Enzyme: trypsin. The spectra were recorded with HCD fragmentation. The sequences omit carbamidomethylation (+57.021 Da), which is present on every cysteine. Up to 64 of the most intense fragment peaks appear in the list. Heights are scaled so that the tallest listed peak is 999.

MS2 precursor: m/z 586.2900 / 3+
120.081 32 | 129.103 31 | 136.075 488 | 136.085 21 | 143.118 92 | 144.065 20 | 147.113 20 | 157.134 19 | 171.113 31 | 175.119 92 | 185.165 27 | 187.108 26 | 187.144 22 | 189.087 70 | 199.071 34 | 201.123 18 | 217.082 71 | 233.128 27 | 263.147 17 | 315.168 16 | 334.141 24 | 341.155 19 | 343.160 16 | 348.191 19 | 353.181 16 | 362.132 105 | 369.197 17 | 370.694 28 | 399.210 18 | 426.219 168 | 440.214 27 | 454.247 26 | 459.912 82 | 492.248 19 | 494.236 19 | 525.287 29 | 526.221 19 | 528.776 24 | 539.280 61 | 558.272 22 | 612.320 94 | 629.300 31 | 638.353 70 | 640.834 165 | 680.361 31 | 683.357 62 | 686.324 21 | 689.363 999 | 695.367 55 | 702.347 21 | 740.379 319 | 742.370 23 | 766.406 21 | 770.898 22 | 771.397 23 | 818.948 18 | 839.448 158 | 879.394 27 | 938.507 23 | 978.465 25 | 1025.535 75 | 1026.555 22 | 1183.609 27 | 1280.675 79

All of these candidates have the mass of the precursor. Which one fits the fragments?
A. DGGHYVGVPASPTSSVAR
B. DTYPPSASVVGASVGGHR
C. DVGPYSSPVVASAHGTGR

B, that is, DTYPPSASVVGASVGGHR. Matches among the b and y ions: 1 for A, 18 for B and 1 for C.

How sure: 0.99
Peak labels: 136.075: imm Y, 175.119: y1, 187.108: internal-SV, 189.087: a2, 199.071: b2-H2O, 217.082: b2, 263.147: y5^2+, 315.168: internal-VGAS, 343.160: internal-PSAS, 353.181: internal-PPSA, 362.132: b3-H2O, 369.197: y3, 370.694: y8^2+, 426.219: y4, 440.214: internal-PPSAS, 459.912: y15^3+, 525.287: y5, 539.280: internal-PPSASV, 612.320: y6, 640.834: y14^2+, 680.361: y15-H2O^2+, 683.357: y7, 689.363: y15^2+, 740.379: y8, 770.898: y16^2+, 771.397: y16^2+ isotope, 839.448: y9, 938.507: y10, 1025.535: y11, 1183.609: y13, 1280.675: y14